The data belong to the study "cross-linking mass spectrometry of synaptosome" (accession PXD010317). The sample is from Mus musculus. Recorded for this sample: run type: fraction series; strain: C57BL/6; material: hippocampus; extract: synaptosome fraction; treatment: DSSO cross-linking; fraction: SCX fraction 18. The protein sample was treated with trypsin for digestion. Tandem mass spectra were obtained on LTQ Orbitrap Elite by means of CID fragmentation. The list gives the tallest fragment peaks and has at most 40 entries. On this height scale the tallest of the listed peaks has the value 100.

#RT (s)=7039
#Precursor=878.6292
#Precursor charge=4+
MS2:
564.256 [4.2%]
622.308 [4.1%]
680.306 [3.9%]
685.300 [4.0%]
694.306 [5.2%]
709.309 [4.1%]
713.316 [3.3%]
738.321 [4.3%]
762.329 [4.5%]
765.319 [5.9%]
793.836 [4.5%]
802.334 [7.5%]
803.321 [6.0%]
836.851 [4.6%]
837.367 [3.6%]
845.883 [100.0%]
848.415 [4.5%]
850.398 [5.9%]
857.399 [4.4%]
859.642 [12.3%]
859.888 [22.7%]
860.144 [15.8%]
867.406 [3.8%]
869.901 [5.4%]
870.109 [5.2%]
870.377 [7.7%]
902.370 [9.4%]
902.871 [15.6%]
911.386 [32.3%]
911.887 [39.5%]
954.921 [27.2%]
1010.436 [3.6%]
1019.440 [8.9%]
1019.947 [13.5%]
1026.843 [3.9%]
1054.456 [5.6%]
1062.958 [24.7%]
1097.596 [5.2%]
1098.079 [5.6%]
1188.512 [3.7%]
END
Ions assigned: 564.256: y14+++, 685.300: b11-H2O++, 694.306: b11++, 762.329: b6, 793.836: b13-NH3++, 802.334: b13++, 836.851: b14-H2O++, 837.367: y14-NH3++, 845.883: y14++, 857.399: b7-H2O, 902.370: b15-H2O++, 902.871: b15-NH3++, 911.386: b15++, 911.887: b15++ isotope, 954.921: y16++, 1010.436: y17-H2O++, 1019.440: y17++, 1019.947: y17++ isotope, 1054.456: y18-NH3++, 1062.958: y18++
Assignment: SKWEC[Carbamidomethyl]AIFDSYSESMPANQQSC[Carbamidomethyl]DLNRMEK (60%)
Observed mass: 3510.488 Da